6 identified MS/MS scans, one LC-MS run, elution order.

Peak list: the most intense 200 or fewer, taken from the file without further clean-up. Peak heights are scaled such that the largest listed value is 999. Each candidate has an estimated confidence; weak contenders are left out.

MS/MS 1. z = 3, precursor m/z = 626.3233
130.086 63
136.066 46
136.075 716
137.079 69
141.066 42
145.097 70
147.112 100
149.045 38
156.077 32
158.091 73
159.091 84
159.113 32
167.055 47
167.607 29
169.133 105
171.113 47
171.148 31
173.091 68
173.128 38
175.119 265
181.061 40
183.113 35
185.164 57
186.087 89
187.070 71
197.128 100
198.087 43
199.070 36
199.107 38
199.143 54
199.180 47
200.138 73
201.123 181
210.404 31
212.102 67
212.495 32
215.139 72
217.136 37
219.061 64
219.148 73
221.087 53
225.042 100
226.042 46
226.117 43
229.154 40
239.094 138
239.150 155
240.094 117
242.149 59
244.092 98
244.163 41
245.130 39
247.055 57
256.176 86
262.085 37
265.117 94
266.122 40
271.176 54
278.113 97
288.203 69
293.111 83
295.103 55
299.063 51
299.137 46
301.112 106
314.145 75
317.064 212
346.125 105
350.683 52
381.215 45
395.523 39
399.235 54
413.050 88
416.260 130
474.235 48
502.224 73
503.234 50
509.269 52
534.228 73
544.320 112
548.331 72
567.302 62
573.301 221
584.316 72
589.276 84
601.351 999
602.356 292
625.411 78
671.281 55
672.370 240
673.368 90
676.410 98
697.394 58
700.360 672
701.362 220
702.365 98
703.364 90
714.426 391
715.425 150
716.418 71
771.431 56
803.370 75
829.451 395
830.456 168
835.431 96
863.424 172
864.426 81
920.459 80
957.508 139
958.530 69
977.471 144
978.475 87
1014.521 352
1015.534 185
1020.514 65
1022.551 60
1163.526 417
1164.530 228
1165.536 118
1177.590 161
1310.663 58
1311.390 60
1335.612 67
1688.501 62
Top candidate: VRPC[+45.9877]VVYGGADIGQQIR
Estimated probability: 0.90
Ion assignments: Imm-Y = 136.075 | b6 = 700.360 | b11 = 1163.526 | y7 = 829.451 | y6 = 714.426 | y10 = 1014.521 | y1 = 175.119 | a6 = 672.370 | b11 13C = 1164.530 | b6 13C = 701.362 | b7 = 863.424 | y7 13C = 830.456 | y11 = 1177.590 | b2-NH3 = 239.150 | y6 13C = 715.425 | b9 = 977.471 | y9 = 957.508 | y3 = 416.260 | b11 13C2 = 1165.536 | y4 = 544.320 | internal GGAD = 301.112 | internal PC[+45.9877]V = 346.125 | internal GAD = 244.092 | b6 13C2 = 702.365 | internal YGG = 278.113 | a7 = 835.431 | b6 13C3 = 703.364 | a6 13C = 673.368 | internal GQ = 186.087 | b9 13C = 978.475 | b2 = 256.176 | b7 13C = 864.426 | b8 = 920.459 | internal GQQ = 314.145 | y1-NH3 = 158.091 | b4 = 502.224 | y5-NH3 = 584.316 | internal AD = 187.070 | y2 = 288.203 | Imm-Y 13C = 137.079 | internal PC[+45.9877]-CO = 219.061 | internal QI = 242.149 | y6-NH3 = 697.394 | internal PC[+45.9877] = 247.055 | y2-NH3 = 271.176 | internal VV = 199.143 | y3-NH3 = 399.235 | b6^2 = 350.683 | internal IG = 171.113 | internal VV-CO = 171.148

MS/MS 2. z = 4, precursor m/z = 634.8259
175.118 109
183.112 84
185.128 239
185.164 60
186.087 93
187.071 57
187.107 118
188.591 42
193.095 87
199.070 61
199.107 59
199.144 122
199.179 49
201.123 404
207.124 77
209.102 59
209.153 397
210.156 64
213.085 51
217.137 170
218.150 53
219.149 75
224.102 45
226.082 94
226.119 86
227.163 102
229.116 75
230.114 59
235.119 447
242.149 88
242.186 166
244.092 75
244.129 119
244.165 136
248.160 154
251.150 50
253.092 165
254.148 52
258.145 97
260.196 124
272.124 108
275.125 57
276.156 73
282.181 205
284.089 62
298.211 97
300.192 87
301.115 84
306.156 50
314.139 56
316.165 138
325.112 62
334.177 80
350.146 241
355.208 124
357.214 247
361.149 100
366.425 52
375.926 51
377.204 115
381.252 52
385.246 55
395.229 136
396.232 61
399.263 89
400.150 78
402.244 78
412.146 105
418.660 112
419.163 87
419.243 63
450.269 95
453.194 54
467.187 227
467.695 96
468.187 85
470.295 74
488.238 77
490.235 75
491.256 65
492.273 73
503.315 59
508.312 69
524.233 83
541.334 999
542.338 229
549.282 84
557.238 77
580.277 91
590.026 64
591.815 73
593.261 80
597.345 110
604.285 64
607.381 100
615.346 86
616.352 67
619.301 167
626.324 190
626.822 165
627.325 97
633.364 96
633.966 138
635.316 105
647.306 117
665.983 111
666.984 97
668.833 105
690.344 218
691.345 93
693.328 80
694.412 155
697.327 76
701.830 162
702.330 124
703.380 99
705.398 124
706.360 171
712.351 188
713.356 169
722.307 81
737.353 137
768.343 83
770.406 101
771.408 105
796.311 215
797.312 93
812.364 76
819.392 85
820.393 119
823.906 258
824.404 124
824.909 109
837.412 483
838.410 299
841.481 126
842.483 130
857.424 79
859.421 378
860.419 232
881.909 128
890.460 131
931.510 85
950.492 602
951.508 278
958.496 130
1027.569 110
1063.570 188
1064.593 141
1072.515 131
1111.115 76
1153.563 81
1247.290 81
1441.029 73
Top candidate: AIIKDPHDPTVC[+45.9877]HLLFANQTEK
Estimated probability: 0.90
Ion assignments: b5 = 541.334 | y8 = 950.492 | y7 = 837.412 | y7 13C = 838.410 | y14^2 = 823.906 | internal IKD = 357.214 | internal DPH = 350.146 | b2 = 185.128 | b5 13C = 542.338 | y6 = 690.344 | y9 = 1063.570 | y5 = 619.301 | b13^2 = 737.353 | b8 = 890.460 | y14^2 13C = 824.404 | y4-H2O^2 = 244.129 | y7-NH3 = 820.393 | y3 = 377.204 | y17^3 = 665.983 | y14^2 13C2 = 824.909 | b12^2 = 668.833 | y2-H2O = 258.145 | b3 = 298.211 | y6 13C = 691.345 | y7-H2O = 819.392 | internal C[+45.9877]HL = 400.150 | y4-NH3 = 488.238 | internal IIKD = 470.295 | y10-H2O^2 = 591.815 | y2 = 276.156

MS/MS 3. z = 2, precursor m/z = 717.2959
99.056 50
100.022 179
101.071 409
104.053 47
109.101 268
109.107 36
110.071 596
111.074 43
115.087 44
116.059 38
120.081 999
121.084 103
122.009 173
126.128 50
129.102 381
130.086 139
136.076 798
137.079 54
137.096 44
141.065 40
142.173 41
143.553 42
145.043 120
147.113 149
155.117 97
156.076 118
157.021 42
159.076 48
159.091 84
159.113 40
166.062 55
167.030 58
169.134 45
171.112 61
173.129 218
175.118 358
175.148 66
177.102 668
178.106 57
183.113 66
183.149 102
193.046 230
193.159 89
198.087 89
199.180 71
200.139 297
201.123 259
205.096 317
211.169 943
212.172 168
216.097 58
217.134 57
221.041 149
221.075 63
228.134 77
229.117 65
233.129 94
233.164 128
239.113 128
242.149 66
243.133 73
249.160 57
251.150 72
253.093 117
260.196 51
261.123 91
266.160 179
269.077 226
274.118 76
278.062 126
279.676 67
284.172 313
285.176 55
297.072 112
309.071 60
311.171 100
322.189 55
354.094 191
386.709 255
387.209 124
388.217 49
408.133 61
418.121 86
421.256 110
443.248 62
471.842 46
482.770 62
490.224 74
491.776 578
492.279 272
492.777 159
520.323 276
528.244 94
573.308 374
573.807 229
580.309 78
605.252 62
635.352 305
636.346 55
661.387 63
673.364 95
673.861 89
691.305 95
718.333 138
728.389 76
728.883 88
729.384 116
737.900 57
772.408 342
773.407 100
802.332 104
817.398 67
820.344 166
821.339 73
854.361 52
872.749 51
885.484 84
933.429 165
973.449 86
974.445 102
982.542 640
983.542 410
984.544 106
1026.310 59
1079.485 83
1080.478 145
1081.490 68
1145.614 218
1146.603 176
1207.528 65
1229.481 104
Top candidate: GFC[+45.9877]FLEYEDHK
Estimated probability: 0.90
Ion assignments: Imm-F = 120.081 | Imm-Y = 136.076 | a2 = 177.102 | Imm-H = 110.071 | y1-H2O = 129.102 | b2 = 205.096 | y2 = 284.172 | b3 = 354.094 | y2-H2O = 266.160 | y6 = 820.344 | y7 = 933.429 | y1 = 147.113 | y1-NH3 = 130.086 | y9 = 1229.481 | y6-H2O = 802.332 | Imm-F 13C = 121.084 | y5 = 691.305 | y4 = 528.244 | a2 13C = 178.106 | y2 13C = 285.176 | Imm-Y 13C = 137.079 | Imm-H 13C = 111.074

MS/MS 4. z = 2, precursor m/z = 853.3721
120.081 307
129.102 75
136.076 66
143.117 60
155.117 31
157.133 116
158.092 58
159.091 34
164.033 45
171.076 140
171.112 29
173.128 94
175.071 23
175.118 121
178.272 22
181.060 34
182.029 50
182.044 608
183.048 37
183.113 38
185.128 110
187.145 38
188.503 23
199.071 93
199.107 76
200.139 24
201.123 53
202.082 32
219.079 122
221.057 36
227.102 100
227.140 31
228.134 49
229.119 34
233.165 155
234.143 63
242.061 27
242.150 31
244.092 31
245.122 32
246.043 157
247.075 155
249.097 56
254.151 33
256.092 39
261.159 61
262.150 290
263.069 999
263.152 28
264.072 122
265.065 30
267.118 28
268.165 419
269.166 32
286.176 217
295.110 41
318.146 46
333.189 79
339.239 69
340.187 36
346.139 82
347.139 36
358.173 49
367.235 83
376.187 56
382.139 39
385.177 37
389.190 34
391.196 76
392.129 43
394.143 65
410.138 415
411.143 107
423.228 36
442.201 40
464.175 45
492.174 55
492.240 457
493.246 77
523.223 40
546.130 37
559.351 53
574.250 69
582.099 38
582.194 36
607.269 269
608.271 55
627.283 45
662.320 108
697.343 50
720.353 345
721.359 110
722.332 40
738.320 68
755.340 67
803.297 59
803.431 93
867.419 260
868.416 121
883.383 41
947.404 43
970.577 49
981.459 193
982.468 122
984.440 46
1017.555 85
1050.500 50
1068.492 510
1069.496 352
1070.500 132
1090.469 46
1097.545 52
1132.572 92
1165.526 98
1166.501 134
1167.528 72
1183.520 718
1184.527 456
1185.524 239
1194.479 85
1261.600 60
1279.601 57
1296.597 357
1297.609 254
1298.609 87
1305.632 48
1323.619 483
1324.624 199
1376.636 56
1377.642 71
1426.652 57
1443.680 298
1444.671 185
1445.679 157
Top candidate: DM[Oxidation]FLDSNFLDTESR
Estimated probability: 0.99
Ion assignments: b2 = 263.069 | y10 = 1183.520 | y9 = 1068.492 | y4 = 492.240 | y10 13C = 1184.527 | b3 = 410.138 | y11 = 1296.597 | y9 13C = 1069.496 | y6 = 720.353 | Imm-F = 120.081 | y12 = 1443.680 | y2 = 262.150 | y5 = 607.269 | y7 = 867.419 | y11 13C = 1297.609 | y10 13C2 = 1185.524 | y8 = 981.459 | y12 13C = 1444.671 | y12 13C2 = 1445.679 | internal FL-CO = 233.165 | y10-NH3 = 1166.501 | y9 13C2 = 1070.500 | b2 13C = 264.072 | y8 13C = 982.468 | y7 13C = 868.416 | y1 = 175.118 | y6 13C = 721.359 | b3 13C = 411.143 | y10-H2O = 1165.526 | b2-CH4SO = 199.071 | y11 13C2 = 1298.609 | b3-CH4SO = 346.139 | y4 13C = 493.246 | y3 = 391.196 | b5-CH4SO = 574.250 | internal FL = 261.159 | y1-NH3 = 158.092 | y12-NH3 = 1426.652 | internal FLD = 376.187 | y5 13C = 608.271 | internal LD-CO = 201.123 | internal DSNF = 464.175 | b3-H2O = 392.129 | internal M[Oxidation]F = 295.110 | b4 = 523.223 | y12^2 = 722.332 | a3 = 382.139 | b3-CH4SO 13C = 347.139 | internal LD = 229.119 | y2-NH3 = 245.122 | internal SN = 202.082 | internal M[Oxidation]F-CO = 267.118 | y2 13C = 263.152

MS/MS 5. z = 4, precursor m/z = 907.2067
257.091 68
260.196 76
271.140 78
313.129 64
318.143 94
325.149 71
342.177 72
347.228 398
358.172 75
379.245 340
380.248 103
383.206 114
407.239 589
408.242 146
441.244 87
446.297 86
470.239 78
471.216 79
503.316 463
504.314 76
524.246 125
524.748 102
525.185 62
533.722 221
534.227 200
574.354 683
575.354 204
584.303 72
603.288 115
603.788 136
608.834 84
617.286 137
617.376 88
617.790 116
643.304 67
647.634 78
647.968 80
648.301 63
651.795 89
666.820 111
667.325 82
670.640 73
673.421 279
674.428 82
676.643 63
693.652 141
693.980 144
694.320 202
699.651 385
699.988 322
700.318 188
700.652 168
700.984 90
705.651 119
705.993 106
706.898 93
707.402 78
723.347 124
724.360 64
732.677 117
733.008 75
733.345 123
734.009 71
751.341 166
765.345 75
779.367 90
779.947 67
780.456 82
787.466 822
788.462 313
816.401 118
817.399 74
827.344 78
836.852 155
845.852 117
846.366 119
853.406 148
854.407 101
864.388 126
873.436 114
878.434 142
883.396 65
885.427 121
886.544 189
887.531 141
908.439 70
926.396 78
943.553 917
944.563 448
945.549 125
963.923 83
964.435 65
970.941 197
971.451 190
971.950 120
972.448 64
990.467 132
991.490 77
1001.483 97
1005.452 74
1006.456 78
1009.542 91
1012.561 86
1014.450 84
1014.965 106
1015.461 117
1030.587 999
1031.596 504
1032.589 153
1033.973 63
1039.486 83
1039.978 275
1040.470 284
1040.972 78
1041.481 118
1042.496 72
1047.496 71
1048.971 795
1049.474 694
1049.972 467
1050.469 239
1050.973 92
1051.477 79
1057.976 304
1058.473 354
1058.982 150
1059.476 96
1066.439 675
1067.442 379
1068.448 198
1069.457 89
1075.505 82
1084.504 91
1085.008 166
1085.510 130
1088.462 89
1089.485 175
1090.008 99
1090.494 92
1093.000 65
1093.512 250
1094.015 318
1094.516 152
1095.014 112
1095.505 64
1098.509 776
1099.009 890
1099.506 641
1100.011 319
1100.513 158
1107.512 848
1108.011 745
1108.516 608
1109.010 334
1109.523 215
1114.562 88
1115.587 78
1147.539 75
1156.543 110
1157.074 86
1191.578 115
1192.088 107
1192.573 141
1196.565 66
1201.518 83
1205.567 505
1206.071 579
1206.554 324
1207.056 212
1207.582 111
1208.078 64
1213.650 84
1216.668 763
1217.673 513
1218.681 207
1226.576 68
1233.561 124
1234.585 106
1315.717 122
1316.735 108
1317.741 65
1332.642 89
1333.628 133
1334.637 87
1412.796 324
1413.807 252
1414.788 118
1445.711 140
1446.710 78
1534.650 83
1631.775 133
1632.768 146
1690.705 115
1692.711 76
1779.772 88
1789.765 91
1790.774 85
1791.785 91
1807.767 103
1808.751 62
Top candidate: LGVHPLSC[+45.9877]HGWVLGEHGDSSVPVWSGVNVAGVSLK
Estimated probability: 0.90
Ion assignments: y11 = 1030.587 | y10 = 943.553 | b21-H2O^2 13C = 1099.009 | b21^2 = 1107.512 | y8 = 787.466 | b20-H2O^2 = 1048.971 | b21-H2O^2 = 1098.509 | y12 = 1216.668 | b21^2 13C = 1108.011 | b20-H2O^2 13C = 1049.474 | y6 = 574.354 | b21-H2O^2 13C2 = 1099.506 | b21^2 13C2 = 1108.516 | b4 = 407.239 | b23^2 13C = 1206.071 | y12 13C = 1217.673 | b23^2 = 1205.567 | y11 13C = 1031.596 | b20-H2O^2 13C2 = 1049.972 | y5 = 503.316 | y10 13C = 944.563 | y3 = 347.228 | b20^2 13C = 1058.473 | a4 = 379.245 | b21^2 13C3 = 1109.010 | y14 = 1412.796 | b21-H2O^2 13C3 = 1100.011 | b20^2 = 1057.976 | y7 = 673.421 | y14 13C = 1413.807 | b20-H2O^2 13C3 = 1050.469 | y12 13C2 = 1218.681 | y6 13C = 575.354 | b18^2 = 970.941 | b18^2 13C = 971.451 | y9 = 886.544 | b20^2 13C2 = 1058.982 | b8 = 853.406 | b15 13C = 1632.768 | b4 13C = 408.242 | b13 = 1445.711 | b11^2 = 617.286 | b15 = 1631.775 | b9 = 990.467 | b10^2 = 524.246 | b11 = 1233.561 | y13 = 1315.717 | b18^2 13C2 = 971.950 | b20^3 = 705.651 | b15^2 = 816.401 | b11^2 13C = 617.790 | internal PVW = 383.206 | b12^2 = 666.820 | a4 13C = 380.248 | b10^2 13C = 524.748 | b8 13C = 854.407 | b20^2 13C3 = 1059.476 | y14^2 = 706.898 | b12 = 1332.642 | b6 = 617.376 | y11-H2O = 1012.561 | y4 = 446.297 | y12^2 = 608.834 | b19^2 = 1014.450 | y7 13C = 674.428 | b12^2 13C = 667.325 | b18^3 13C = 647.968 | y14^2 13C = 707.402 | b18^3 = 647.634 | b13 13C = 1446.710 | internal PVWS = 470.239 | internal GVN = 271.140 | y2 = 260.196 | internal SGVN = 358.172 | b19-H2O^2 = 1005.452 | internal NVAG = 342.177 | b10 = 1047.496 | b23-H2O^2 = 1196.565 | b18^2 13C3 = 972.448 | b18^3 13C2 = 648.301 | b19^3 = 676.643

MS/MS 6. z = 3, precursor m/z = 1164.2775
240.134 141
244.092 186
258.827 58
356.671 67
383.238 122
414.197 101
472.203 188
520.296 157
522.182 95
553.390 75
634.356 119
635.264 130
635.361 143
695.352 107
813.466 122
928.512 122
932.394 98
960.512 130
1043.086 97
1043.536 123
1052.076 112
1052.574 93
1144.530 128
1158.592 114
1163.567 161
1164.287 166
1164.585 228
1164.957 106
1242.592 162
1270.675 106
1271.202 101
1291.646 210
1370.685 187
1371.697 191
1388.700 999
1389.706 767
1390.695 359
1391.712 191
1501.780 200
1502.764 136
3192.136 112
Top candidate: DIQDYDSIVKLVETLEKLPTFDLASHHHVK
Estimated probability: 0.90
Ion assignments: y12 = 1388.700 | y12 13C = 1389.706 | y11 = 1291.646 | y13 = 1501.780 | b12-H2O = 1371.697 | b4 = 472.203 | y12-H2O = 1370.685 | internal QD = 244.092 | y4 = 520.296 | b5 = 635.264 | y9 = 1043.536 | y3 = 383.238 | y8 = 928.512 | p-NH3^3 = 1158.592 | b18^2 = 1052.076 | b12^2 = 695.352 | y22^2 = 1271.202 | b8-H2O = 932.394 | internal QDYD = 522.182 | b18^2 13C = 1052.574

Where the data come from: Species: Canis lupus familiaris. Digestion was done with trypsin. Data were collected on Q Exactive.